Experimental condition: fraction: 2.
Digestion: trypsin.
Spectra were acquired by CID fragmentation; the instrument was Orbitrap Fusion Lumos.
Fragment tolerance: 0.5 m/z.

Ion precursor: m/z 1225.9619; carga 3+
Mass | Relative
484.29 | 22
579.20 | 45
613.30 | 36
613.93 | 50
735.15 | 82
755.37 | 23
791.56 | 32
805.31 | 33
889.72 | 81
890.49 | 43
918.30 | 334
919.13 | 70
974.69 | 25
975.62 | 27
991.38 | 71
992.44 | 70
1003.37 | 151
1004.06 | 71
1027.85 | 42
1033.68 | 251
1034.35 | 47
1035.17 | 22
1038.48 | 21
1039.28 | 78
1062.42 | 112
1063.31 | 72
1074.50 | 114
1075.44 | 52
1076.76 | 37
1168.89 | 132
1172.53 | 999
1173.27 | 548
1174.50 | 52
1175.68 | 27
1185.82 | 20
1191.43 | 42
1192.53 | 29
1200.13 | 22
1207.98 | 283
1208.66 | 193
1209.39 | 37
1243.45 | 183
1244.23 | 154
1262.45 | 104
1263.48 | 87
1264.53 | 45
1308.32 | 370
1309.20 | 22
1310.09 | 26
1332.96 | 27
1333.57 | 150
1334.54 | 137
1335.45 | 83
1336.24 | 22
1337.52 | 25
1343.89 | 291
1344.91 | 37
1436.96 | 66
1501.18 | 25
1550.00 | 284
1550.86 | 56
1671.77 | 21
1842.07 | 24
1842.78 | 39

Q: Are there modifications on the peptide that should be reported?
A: Yes. Modification list: acetylation on the N-terminus and a TMT 6/10/11-plex tag on K33.

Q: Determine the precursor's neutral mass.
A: Using (m/z − 1.00728) × 3, the mass is 3674.864 Da.

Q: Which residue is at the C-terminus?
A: Lysine, symbol K.

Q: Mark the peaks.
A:
mz,ion
613.30,y10^2
735.15,y12^2
791.56,y13^2
889.72,y15^2
918.30,y16^2
974.69,y17^2
1003.37,y18^2
1074.50,y20^2
1172.53,y22^2
1207.98,y23^2
1243.45,y24^2
1033.68,y29^3
579.20,b4
805.31,b6
991.38,b7
1062.42,b8
1191.43,b9
1262.45,b10
1333.57,b11
1671.77,b15
1208.66,y10-NH3
1173.27,b9-H2O
1063.31,b8 13C
1192.53,b9 13C
1263.48,b10 13C
1334.54,b11 13C

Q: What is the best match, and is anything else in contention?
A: [Acetyl]-MFEEPEWAEAAPVAAGLGPVISRPPPAASSQNK[TMT6plex]
Estimated probability: 99%

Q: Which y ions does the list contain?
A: y10, y12, y13, y15, y16, y17, y18, y20, y22, y23, y24 and y29.